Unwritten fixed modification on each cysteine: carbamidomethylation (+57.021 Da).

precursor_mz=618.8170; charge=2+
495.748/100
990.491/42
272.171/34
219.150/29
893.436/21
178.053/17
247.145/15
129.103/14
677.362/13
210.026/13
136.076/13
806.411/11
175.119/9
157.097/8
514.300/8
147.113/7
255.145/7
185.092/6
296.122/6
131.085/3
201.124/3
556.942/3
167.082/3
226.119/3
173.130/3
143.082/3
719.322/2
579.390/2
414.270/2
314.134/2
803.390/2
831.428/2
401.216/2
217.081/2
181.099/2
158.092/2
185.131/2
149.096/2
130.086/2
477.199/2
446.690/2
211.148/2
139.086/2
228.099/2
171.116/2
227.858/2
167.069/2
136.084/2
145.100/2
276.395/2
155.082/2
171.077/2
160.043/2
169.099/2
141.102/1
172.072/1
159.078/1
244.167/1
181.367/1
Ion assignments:
| m/z | ion |
|---|---|
| 175.119 | y_1 |
| 272.171 | y_2 |
| 401.216 | y_3 |
| 514.300 | y_4 |
| 677.362 | y_5 |
| 806.411 | y_6 |
| 893.436 | y_7 |
| 990.491 | y_8 |
| 495.748 | y_8^2 |
| 247.145 | b_2 |
| 158.092 | y_1-NH3 |
| 255.145 | y_2-NH3 |
| 219.150 | a_2 |
| 157.097 | internal-PS-CO |
| 167.082 | internal-PS-H2O |
| 185.092 | internal-PS |
| 217.081 | internal-SE |
| 296.122 | internal-PSE-H2O |
| 314.134 | internal-PSE |
| 477.199 | internal-PSEY |
| 719.322 | internal-PSEYLE |
| 136.076 | Imm-Y |
Potential peptides:
  FVPSEYLEPR	high
Modifications: none | Elemental formula: C58H85N13O17 | Theoretical neutral mass: 1235.6186 Da | Precursor mass error: +0.7 ppm | Intensity explained: 74% | Source protein: Translocon-associated protein subunit alpha (ssr1, Q54R45) | Species: Dictyostelium discoideum | Observed mass: 1235.619 Da

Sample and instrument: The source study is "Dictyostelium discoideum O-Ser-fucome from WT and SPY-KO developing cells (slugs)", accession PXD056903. Species sampled: Dictyostelium discoideum. Anti-FOS antibody bead immunoprecipitation from CHAPS lysate, elution with methylfucoside in urea, reduction, alkylation, LysC/trypsin digestion, C18 cleanup; nanoLC 75 min gradient, Q Exactive Plus, stepped HCD, top 20. The sample: strain: AX3; genotype: wild type; treatment: immunoprecipitation with anti-O-Ser-fucose antibody; extract: anti-FOS immunoprecipitate. Protease for the digest: trypsin. Recorded with HCD fragmentation (instrument: Q Exactive Plus).